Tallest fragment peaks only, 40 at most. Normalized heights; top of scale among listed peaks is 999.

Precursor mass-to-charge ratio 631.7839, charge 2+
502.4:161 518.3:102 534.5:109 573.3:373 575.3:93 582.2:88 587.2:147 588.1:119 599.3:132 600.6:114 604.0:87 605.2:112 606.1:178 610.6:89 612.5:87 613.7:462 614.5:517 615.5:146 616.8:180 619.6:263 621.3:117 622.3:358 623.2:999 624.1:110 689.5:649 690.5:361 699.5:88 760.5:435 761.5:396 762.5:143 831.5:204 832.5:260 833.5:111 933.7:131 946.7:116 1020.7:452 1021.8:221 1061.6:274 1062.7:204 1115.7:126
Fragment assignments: 534.5: y4 | 761.5: y6 | 832.5: y7 | 933.7: y8 | 1020.7: y9 | 502.4: b5 | 599.3: b6-17 | 623.2: parent-18^2+ | 762.5: y6 13C | 833.5: y7 13C | 1021.8: y9 13C
Rank 1: NQSTANLEDDR
Probability correct: 0.99
Next best: none
Modified residues: none; Formula: C48H79N17O23; Precursor mass error: -0.2 ppm; Matched intensity: 33%; Precursor neutral mass: 1261.553 Da; Order taken from the database: N1-Q2, N6-L7, E8-R11

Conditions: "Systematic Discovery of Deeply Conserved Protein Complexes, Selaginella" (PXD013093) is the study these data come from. The sample comes from Selaginella moellendorffii. Experimental condition: run type: fraction series; material: green tissue; extract: native protein extract, size exclusion chromatography; fraction: SEC fraction 05. The proteins were cleaved with trypsin. The peptides were measured on Orbitrap Fusion Lumos. Fragment tolerance: 0.5 m/z.